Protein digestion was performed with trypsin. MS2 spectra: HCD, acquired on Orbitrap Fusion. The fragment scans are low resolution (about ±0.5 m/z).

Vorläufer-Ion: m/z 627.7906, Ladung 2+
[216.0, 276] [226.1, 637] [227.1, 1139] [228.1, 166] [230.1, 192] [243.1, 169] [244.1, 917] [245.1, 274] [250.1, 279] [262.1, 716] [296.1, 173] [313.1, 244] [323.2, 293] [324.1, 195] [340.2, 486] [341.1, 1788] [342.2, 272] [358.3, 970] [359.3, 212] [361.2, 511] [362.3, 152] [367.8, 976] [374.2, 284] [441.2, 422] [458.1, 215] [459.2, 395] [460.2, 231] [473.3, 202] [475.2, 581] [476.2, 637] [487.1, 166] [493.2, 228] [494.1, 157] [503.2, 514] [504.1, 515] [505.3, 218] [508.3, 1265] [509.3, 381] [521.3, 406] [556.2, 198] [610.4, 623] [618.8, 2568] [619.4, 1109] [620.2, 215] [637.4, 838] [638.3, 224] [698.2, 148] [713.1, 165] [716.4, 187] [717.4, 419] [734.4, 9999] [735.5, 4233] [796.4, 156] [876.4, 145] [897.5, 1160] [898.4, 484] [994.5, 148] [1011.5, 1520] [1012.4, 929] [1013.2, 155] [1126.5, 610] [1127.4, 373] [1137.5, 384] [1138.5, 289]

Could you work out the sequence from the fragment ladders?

The precursor is at m/z 627.7906, its charge is 2+, and its neutral mass is 1253.567 Da.

y fragments, read from the C-terminus, starting with one water and one proton (19.018):
y2 262.1: +243.1 = a gap that fits D + K/Q, or E + N, or G + W, or R + S (order open)
y3 361.2: +99.1 = V
y4 508.3: +147.1 = F
y5 637.4: +129.1 = E
y6 734.4: +97.0 = P
y7 897.5: +163.1 = Y
y8 1011.5: +114.0 = N
y9 1126.5: +115.0 = D
From the final y ion to the whole peptide (MH+): 128.1 = K/Q

b series, N-terminal end first, starting from the mass of a proton (1.007):
b2 244.1: +243.1 = a gap that fits D + K/Q, or E + N, or G + W, or R + S (order open)
b3 358.3: +114.2 = N
b4 521.3: +163.0 = Y

These singly charged ions give only part of the sequence: (K/Q)DNYPEFV(243.1 Da).

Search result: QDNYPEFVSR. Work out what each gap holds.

243.1: SR, 243.133 by calculation
Whole peptide: calculated 1253.568 Da, measured 1253.567.

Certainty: near certain, 99%
Matched peaks: 262.1 is y2; 361.2 is y3; 508.3 is y4; 637.4 is y5; 734.4 is y6; 367.8 is y6 2+; 897.5 is y7; 1011.5 is y8; 1126.5 is y9; 244.1 is b2; 358.3 is b3; 521.3 is b4; 716.4 is y6-H2O; 717.4 is y6-NH3; 226.1 is b2-H2O; 227.1 is b2-NH3; 340.2 is b3-H2O; 341.1 is b3-NH3; 503.2 is b4-H2O; 504.1 is b4-NH3; 876.4 is b7-H2O; 493.2 is a4; 618.8 is prec-H2O 2+; 359.3 is b3 isotope; 362.3 is y3 isotope; 505.3 is b4-NH3 isotope; 509.3 is y4 isotope; 638.3 is y5 isotope; 735.5 is y6 isotope; 898.4 is y7 isotope; 1012.4 is y8 isotope; 1127.4 is y9 isotope